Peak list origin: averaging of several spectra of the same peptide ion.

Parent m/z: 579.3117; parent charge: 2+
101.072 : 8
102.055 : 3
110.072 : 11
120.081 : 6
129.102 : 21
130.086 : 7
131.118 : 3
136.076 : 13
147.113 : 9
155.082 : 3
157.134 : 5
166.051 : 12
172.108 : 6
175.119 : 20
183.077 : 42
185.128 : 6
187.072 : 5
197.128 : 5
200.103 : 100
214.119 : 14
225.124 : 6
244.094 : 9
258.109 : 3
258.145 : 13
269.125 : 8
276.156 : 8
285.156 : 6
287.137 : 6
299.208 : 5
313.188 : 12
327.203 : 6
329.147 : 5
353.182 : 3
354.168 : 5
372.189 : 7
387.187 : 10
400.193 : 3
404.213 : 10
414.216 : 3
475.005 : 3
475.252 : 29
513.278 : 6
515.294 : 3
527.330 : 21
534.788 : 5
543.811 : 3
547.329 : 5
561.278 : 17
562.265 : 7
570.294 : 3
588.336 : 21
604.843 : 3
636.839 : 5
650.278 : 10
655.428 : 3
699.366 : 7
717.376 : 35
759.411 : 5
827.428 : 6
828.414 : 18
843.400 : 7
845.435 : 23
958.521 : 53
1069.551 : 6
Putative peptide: AQLQEIAQT[Formyl]K
How sure: near certain
Modifications: formylation on T9
Monoisotopic mass: 1156.6088 Da
Explained intensity: 65%
Protein match: Large ribosomal subunit protein uL11 (rplK, P0A7J7)
Residues: 104-113
Species: Escherichia coli
Assignments:
imm(Q) 101.072
imm(E) 102.055
y1-H2O 129.102
y1-NH3 130.086
y1 147.113
int. IA-CO 157.134
a2 172.108
b2-NH3 183.077
int. IA 185.128
b2 200.103
int. QE 258.109
y2-H2O 258.145
y2 276.156
b3 313.188
int. AQT[Formyl] 329.147
y3-NH3 387.187
y3 404.213
y7-H2O²⁺ 414.216
y4 475.252
y9-H2O²⁺ 534.788
b5 570.294
y5 588.336
y6-H2O 699.366
y6 717.376
y7-H2O 827.428
y7-NH3 828.414
y7 845.435
y8 958.521
y9-NH3 1069.551

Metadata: The sample comes from Escherichia coli. Method used for fragmentation: HCD.